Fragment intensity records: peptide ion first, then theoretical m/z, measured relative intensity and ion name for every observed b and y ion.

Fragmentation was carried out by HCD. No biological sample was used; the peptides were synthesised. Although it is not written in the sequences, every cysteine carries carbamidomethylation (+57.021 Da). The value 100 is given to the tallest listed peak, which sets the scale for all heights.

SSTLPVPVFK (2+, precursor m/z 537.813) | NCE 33
- 147.11, 9 "y1"
- 175.07, 4 "b2"
- 276.12, 10 "b3"
- 294.18, 22 "y2"
- 295.19, 2 "y5 2+"
- 343.72, 13 "y6 2+"
- 389.20, 2 "b4"
- 393.25, 10 "y3"
- 400.26, 2 "y7 2+"
- 490.30, 91 "y4"
- 589.37, 7 "y5"
- 686.42, 100 "y6"
- 799.51, 15 "y7"
- 900.56, 6 "y8"

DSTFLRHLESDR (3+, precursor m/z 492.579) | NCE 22
- 175.12, 13 "y1"
- 203.07, 19 "b2"
- 304.11, 4 "b3"
- 310.16, 11 "y5 2+"
- 377.18, 10 "y3"
- 378.69, 9 "y6 2+"
- 429.22, 20 "b7 2+"
- 451.18, 2 "b4"
- 456.74, 21 "y7 2+"
- 485.76, 29 "b8 2+"
- 506.22, 31 "y4"
- 513.28, 47 "y8 2+"
- 550.28, 30 "b9 2+"
- 586.81, 83 "y9 2+"
- 593.80, 2 "b10 2+"
- 619.30, 15 "y5"
- 637.34, 100 "y10 2+"
- 651.31, 19 "b11 2+"
- 680.85, 6 "y11 2+"
- 720.37, 6 "b6"
- 756.36, 9 "y6"
- 857.43, 10 "b7"

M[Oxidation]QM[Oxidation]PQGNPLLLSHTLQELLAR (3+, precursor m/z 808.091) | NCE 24
- 175.12, 2 "y1"
- 246.16, 1 "y2"
- 276.10, 32 "b2"
- 423.14, 43 "b3"
- 472.32, 2 "y4"
- 540.81, 2 "y9 2+"
- 584.33, 3 "y10 2+"
- 640.87, 3 "y11 2+"
- 648.25, 2 "b5"
- 697.41, 2 "y12 2+"
- 729.43, 2 "y6"
- 740.36, 1 "b13 2+"
- 790.88, 1 "b14 2+"
- 802.48, 6 "y14 2+"
- 819.31, 3 "b7"
- 842.51, 3 "y7"
- 859.50, 2 "y15 2+"
- 888.01, 12 "y16 2+"
- 943.56, 4 "y8"
- 952.04, 2 "y17 2+"
- 1000.57, 100 "y18 2+"
- 1074.09, 18 "y19 2+"
- 1080.62, 3 "y9"
- 1167.65, 3 "y10"
- 1280.73, 2 "y11"

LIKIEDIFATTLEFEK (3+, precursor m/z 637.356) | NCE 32
- 147.11, 23 "y1"
- 227.18, 15 "b2"
- 276.16, 13 "y2"
- 355.27, 7 "b3"
- 356.72, 6 "b6 2+"
- 383.70, 3 "y6 2+"
- 413.26, 4 "b7 2+"
- 423.22, 38 "y3"
- 434.23, 5 "y7 2+"
- 468.35, 13 "b4"
- 486.79, 8 "b8 2+"
- 522.31, 3 "b9 2+"
- 552.27, 42 "y4"
- 597.40, 12 "b5"
- 665.35, 67 "y5"
- 712.42, 80 "b6"
- 766.40, 75 "y6"
- 825.51, 100 "b7"
- 842.45, 9 "y14 2+"
- 867.45, 99 "y7"
- 938.48, 90 "y8"
- 972.58, 21 "b8"
- 1043.61, 11 "b9"
- 1085.55, 25 "y9"

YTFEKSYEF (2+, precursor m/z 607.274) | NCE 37
- 166.09, 100 "y1"
- 265.12, 50 "b2"
- 295.13, 6 "y2"
- 412.19, 4 "b3"
- 458.19, 2 "y3"
- 541.23, 6 "b4"
- 669.32, 2 "b5"
- 673.32, 29 "y5"
- 756.36, 14 "b6"
- 802.36, 11 "y6"
- 919.42, 2 "b7"
- 949.43, 8 "y7"
- 1050.48, 3 "y8"

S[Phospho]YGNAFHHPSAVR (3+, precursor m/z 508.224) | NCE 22
- 175.12, 2 "y1"
- 265.16, 26 "y5 2+"
- 331.07, 5 "b2"
- 333.69, 8 "y6 2+"
- 388.09, 3 "b3"
- 402.22, 10 "y7 2+"
- 432.26, 3 "y4"
- 497.68, 2 "b8 2+"
- 511.27, 19 "y9 2+"
- 529.31, 24 "y5"
- 568.29, 63 "y10 2+"
- 596.80, 100 "y11 2+"
- 666.37, 3 "y6"
- 678.33, 18 "y12 2+"
- 994.36, 3 "b8"

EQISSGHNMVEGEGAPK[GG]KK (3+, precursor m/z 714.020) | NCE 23
- 258.11, 41 "b2"
- 307.70, 3 "y4 2+"
- 371.19, 10 "b3"
- 371.73, 4 "y6 2+"
- 436.25, 3 "y7 2+"
- 464.76, 11 "y8 2+"
- 492.71, 3 "b9 2+"
- 529.29, 4 "y9 2+"
- 542.25, 3 "b10 2+"
- 606.77, 4 "b11 2+"
- 614.40, 19 "y4"
- 701.36, 7 "y12 2+"
- 742.46, 8 "y6"
- 763.83, 4 "b15 2+"
- 769.89, 12 "y13 2+"
- 798.40, 20 "y14 2+"
- 841.92, 27 "y15 2+"
- 885.43, 100 "y16 2+"
- 928.52, 9 "y8"
- 941.98, 92 "y17 2+"
- 984.42, 5 "b9"
- 997.47, 4 "b18 2+"
- 1057.56, 11 "y9"

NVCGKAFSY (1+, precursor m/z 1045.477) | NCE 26
- 214.12, 6 "b2"
- 269.11, 2 "y2"
- 374.15, 25 "b3"
- 431.17, 11 "b4"
- 559.27, 37 "b5"
- 615.31, 10 "y5"
- 630.30, 94 "b6"
- 672.34, 26 "y6"
- 777.37, 100 "b7"
- 832.37, 48 "y7"
- 864.40, 50 "b8"
- 931.43, 5 "y8"

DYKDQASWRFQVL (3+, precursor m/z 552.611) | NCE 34
- 132.10, 100 "y1"
- 231.17, 23 "y2"
- 279.10, 10 "b2"
- 325.64, 6 "b5 2+"
- 361.16, 2 "b6 2+"
- 404.68, 4 "b7 2+"
- 407.19, 8 "b3"
- 522.22, 20 "b4"
- 575.77, 17 "b9 2+"
- 649.30, 21 "b10 2+"
- 650.28, 27 "b5"
- 662.40, 9 "y5"
- 689.37, 8 "y11 2+"
- 713.33, 45 "b11 2+"
- 721.32, 13 "b6"
- 762.87, 7 "b12 2+"
- 808.35, 4 "b7"
- 848.48, 16 "y6"
- 935.51, 12 "y7"
- 1006.55, 2 "y8"
- 1150.53, 2 "b9"

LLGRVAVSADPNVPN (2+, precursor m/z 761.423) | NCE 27
- 133.06, 2 "y1"
- 230.11, 100 "y2"
- 329.18, 4 "y3"
- 491.79, 3 "b10 2+"
- 597.34, 10 "b12 2+"
- 610.40, 2 "b6"
- 646.87, 18 "b13 2+"
- 695.40, 1 "b14 2+"
- 709.47, 8 "b7"
- 796.50, 2 "b8"
- 867.54, 4 "b9"
- 982.57, 29 "b10"
- 1193.66, 8 "b12"
- 1292.73, 55 "b13"

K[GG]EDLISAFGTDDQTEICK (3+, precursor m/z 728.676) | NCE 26
- 147.11, 38 "y1"
- 307.14, 55 "y2"
- 372.19, 20 "b2"
- 420.23, 19 "y3"
- 487.21, 5 "b3"
- 549.27, 21 "y4"
- 555.24, 9 "y9 2+"
- 583.75, 7 "y10 2+"
- 600.30, 19 "b4"
- 650.32, 27 "y5"
- 657.29, 20 "y11 2+"
- 713.38, 37 "b5"
- 778.38, 12 "y6"
- 800.41, 34 "b6"
- 849.41, 6 "y15 2+"
- 871.45, 100 "b7"
- 893.40, 24 "y7"
- 1008.43, 41 "y8"
- 1018.52, 26 "b8"
- 1075.54, 10 "b9"
- 1109.48, 21 "y9"
- 1166.50, 50 "y10"
- 1313.57, 10 "y11"

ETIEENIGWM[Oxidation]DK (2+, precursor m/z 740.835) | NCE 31
- 147.11, 13 "y1"
- 231.10, 37 "b2"
- 262.14, 16 "y2"
- 344.18, 10 "b3"
- 409.18, 35 "y3"
- 440.21, 5 "y7 2+"
- 473.22, 8 "b4"
- 569.25, 2 "y9 2+"
- 595.25, 18 "y4"
- 602.27, 3 "b5"
- 625.79, 2 "y10 2+"
- 652.28, 100 "y5"
- 716.31, 4 "b6"
- 765.36, 28 "y6"
- 829.39, 3 "b7"
- 879.40, 36 "y7"
- 1008.45, 37 "y8"
- 1137.49, 41 "y9"
- 1250.57, 12 "y10"

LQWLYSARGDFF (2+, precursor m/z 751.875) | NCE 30
- 166.09, 24 "y1"
- 242.15, 100 "b2"
- 313.15, 10 "y2"
- 428.23, 37 "b3"
- 541.31, 7 "b4"
- 631.30, 2 "y10 2+"
- 641.30, 5 "y5"
- 712.34, 12 "y6"
- 799.37, 43 "y7"
- 962.44, 93 "y8"
- 1075.52, 58 "y9"
- 1190.60, 9 "b10"
- 1261.60, 100 "y10"